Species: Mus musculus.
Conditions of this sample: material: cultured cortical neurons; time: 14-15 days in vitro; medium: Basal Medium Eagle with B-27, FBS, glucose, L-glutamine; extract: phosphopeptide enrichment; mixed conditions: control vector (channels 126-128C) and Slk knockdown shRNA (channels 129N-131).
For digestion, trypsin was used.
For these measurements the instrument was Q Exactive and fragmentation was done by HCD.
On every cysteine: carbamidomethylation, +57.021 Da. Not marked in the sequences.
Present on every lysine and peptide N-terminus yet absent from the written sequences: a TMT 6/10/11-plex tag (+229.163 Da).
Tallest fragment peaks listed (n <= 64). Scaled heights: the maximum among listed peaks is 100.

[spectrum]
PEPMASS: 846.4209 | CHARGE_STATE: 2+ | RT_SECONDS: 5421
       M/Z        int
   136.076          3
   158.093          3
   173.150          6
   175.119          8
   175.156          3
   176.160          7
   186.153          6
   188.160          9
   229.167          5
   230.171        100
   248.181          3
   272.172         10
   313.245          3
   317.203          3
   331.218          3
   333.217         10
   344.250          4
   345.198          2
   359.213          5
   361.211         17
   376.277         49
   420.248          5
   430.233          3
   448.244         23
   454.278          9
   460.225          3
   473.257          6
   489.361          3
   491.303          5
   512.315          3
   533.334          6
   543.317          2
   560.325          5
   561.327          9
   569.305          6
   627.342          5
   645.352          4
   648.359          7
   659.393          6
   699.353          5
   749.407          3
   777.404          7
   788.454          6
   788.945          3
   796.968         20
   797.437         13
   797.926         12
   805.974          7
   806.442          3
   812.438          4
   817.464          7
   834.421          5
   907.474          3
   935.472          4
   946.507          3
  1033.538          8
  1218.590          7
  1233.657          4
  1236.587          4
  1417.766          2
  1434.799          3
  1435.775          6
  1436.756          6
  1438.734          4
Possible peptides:
#1 MSISEGTVS[+79.9663]DK (very strong)
PTMs: phosphorylation on S9
Formula: C62[13C]8H121N14[15N]2O27PS
Calculated mass: 1690.8254 Da
Matched intensity: 61%
Backbone bonds with an ion: 9 of 10
Protein: Microtubule-associated protein 1B (Map1b, P14873)
Location: 1515-1525
Neutral mass: 1690.827 Da
Residues the ladder does not order: V8-S9
Peak assignments: cleaved tag 230.171; y1 376.277; b2 448.244; b1 361.211; p-H3PO4++ 797.437; a1 333.217; b3 561.327; y8-H3PO4 1033.538; b4 648.359; b5 777.404; y6-H3PO4 817.464; b10-H3PO4 1218.590; a3 533.334; y4-H3PO4 659.393; a2 420.248; y2 491.303; y3-H3PO4 560.325; b6 834.421; b7 935.472; y10-H3PO4 1233.657; b2-H2O 430.233; a5 749.407; y7-H3PO4 946.507; a7 907.474; b3-H2O 543.317